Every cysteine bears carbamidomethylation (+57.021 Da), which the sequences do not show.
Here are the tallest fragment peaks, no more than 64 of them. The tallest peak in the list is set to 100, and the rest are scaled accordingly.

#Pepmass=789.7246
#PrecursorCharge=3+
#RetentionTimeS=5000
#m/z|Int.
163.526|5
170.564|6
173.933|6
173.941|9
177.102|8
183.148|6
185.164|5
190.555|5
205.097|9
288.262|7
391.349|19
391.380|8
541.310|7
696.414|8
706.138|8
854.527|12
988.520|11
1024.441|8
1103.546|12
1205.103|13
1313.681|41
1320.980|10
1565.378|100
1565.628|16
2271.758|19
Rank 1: GFEVLYMVDPIDEYAVTHLR (90%)
Monoisotopic mass: 2366.1617 Da
Precursor mass error: -4.1 ppm
Backbone bonds with an ion: 5 of 19
Observed mass: 2366.152 Da
Residues the ladder does not order: G1-F2, E3-D9, P10-I11, E13-Y14, A15-R20
Ion assignments: {"a2+": 177.102, "b2+": 205.097, "y6+": 696.414, "y8+": 988.520, "y9+": 1103.546, "y11+": 1313.681}

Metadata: The sample was sourced from Schistosoma mansoni. Conditions of this sample: material: esophageal fragment of adult worm; time: adult, 45 days after mouse infection. Peptides were generated by digestion with trypsin. What were the spectra measured on? Q Exactive HF.